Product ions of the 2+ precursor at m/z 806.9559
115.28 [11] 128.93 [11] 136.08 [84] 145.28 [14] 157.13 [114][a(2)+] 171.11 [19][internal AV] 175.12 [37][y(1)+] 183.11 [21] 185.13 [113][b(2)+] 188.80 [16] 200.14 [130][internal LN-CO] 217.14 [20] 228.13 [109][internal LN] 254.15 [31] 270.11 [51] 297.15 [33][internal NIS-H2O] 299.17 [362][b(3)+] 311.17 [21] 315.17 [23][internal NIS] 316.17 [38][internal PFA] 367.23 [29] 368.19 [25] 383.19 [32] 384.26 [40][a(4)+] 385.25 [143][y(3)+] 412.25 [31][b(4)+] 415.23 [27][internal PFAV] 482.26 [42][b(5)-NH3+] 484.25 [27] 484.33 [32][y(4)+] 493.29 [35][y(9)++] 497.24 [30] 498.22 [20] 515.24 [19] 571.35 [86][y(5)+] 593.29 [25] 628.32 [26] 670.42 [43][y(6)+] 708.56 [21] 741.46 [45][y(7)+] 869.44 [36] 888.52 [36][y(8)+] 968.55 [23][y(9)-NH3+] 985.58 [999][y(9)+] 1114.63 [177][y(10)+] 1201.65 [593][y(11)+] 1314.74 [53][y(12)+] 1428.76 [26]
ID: ALNISEPFAVSVPLR, probability 99%
Mass error: -0.7 ppm; Intensity explained: 85%; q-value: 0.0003; Precursor neutral mass: 1611.897 Da; Order taken from the database: A1-L2, P13-L14

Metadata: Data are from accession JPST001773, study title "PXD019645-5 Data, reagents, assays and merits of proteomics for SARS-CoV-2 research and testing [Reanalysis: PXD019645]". The digesting enzyme was trypsin. Measurements were performed with Orbitrap Fusion Lumos as the instrument.